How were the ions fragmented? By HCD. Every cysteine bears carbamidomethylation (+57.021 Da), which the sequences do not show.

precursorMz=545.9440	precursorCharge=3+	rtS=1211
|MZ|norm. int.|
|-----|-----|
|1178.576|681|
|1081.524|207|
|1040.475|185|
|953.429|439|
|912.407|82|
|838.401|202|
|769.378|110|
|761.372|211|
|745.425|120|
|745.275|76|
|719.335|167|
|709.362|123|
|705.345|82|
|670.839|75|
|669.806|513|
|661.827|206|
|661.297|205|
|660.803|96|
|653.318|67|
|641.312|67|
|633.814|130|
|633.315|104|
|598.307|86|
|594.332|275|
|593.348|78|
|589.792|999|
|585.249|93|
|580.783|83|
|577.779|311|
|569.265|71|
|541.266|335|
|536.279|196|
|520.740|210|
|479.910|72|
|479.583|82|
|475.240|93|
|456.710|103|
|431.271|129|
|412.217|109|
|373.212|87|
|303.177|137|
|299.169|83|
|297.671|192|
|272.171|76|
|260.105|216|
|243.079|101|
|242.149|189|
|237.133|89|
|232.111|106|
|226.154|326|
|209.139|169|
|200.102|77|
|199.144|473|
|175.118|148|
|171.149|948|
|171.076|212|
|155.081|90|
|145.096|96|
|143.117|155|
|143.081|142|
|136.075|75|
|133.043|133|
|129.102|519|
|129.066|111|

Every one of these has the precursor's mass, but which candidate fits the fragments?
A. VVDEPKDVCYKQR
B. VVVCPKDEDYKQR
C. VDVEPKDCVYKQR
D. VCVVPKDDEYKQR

VVVCPKDEDYKQR, labeled B. Matched b and y ions stand at 8 for A, 15 for B, 6 for C and 12 for D.

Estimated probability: 0.99
Annotated peaks:
y9++ 589.79
a2+ 171.15
y9+ 1178.58
y10++ 669.81
b2+ 199.14
y7+ 953.43
y8++ 541.27
internal-PK 226.15
y4+ 594.33
internal-VC 260.11
y8+ 1081.52
y10-NH3++ 661.30
y6+ 838.40
y4++ 297.67
y11++ 719.34
y1+ 175.12
y2+ 303.18
immonium C(cam) 133.04
y3+ 431.27
y5+ 709.36
internal-VC-CO 232.11
y10-H2O++ 660.80
internal-PKDED 585.25
y9-H2O++ 580.78
immonium Y 136.08